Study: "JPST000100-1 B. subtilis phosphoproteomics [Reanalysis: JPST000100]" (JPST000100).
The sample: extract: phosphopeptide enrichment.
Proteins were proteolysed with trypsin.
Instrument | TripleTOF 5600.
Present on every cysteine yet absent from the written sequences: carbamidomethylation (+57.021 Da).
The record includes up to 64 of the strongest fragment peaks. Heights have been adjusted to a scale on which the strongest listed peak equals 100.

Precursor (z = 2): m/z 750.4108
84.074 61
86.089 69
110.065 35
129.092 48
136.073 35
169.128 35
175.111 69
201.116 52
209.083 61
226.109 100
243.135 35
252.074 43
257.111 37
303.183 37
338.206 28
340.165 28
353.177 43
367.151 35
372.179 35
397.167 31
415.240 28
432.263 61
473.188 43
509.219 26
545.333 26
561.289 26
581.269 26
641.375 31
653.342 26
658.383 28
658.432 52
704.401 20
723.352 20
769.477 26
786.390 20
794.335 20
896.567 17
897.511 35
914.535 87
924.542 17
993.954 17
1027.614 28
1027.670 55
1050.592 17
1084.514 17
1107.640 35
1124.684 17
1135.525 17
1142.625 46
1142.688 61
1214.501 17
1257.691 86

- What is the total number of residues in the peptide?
  Number of residues: 13.

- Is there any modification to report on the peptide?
  No, nothing to report.

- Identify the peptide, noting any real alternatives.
  NKDDLQQIISAVR
ID confidence: very strong

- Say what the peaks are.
    340.17 b3-H2O+
  432.26 y4+
  545.33 y5+
  658.43 y6+
  897.51 y8-NH3+
  914.54 y8+
  1027.61 y9+
  1257.69 y11+

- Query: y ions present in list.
  y4, y5, y6, y8, y9 and y11.